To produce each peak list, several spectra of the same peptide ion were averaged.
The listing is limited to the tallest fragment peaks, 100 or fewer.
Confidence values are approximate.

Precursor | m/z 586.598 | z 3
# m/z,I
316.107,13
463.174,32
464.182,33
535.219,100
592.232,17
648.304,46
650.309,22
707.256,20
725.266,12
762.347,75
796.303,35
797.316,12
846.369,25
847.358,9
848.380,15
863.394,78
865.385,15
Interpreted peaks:
- y3, 464.182
- y4, 535.219
- y5, 648.304
- y6, 762.347
- y7, 863.394
- b3, 316.107
- b4, 463.174
- b6, 725.266
- b7, 796.303
- y7-NH3, 846.369
- b5-H2O, 592.232
- b6-H2O, 707.256
- b7 iso1, 797.316
- y7-NH3 iso1, 847.358
Shortlist:
* EDAFFDAVTNLAC(+57.02)ER [confident]
Mods: carbamidomethylation on C13; Elemental formula: C75H112N20O27S; Intensity explained: 91%; Order not shown by the fragments: E1-A3, F5-D6, C13-R15

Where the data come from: The sample was sourced from Zea mays. Fragmentation used: CID.